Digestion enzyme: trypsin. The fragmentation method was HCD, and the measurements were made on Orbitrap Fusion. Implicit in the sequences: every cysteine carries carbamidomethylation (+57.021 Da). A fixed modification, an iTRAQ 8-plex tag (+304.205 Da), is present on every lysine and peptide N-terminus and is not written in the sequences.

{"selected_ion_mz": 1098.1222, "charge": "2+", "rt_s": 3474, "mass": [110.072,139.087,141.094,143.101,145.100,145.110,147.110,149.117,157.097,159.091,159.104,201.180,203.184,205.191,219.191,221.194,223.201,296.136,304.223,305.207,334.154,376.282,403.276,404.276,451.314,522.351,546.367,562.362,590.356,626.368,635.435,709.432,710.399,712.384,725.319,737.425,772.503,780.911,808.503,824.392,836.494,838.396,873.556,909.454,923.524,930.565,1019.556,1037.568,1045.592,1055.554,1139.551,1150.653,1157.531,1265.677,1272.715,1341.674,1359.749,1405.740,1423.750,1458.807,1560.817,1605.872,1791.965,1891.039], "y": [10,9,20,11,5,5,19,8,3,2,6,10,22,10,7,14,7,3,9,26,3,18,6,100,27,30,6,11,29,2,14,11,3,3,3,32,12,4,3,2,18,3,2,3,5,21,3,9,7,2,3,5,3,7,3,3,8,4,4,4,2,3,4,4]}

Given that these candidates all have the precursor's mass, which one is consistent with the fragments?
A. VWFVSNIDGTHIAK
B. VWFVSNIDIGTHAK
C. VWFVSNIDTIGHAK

The answer is A. Ion matches (b and y): 23 for A, 17 for B and 17 for C.

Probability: 0.99
Fragment matches: 110.072 (immonium H), 159.091 (immonium W), 296.136 (int(GTH)), 334.154 (int(WF)), 376.282 (a1), 404.276 (b1), 451.314 (y1), 522.351 (y2), 562.362 (a2), 590.356 (b2), 635.435 (y3), 709.432 (a3), 737.425 (b3), 772.503 (y4), 780.911 (b11++), 808.503 (a4), 836.494 (b4), 873.556 (y5), 923.524 (b5), 930.565 (y6), 1019.556 (b6-H2O), 1037.568 (b6), 1045.592 (y7), 1150.653 (b7), 1265.677 (b8), 1272.715 (y9), 1359.749 (y10), 1405.740 (b10-H2O), 1423.750 (b10), 1458.807 (y11), 1560.817 (b11), 1605.872 (y12), 1791.965 (y13)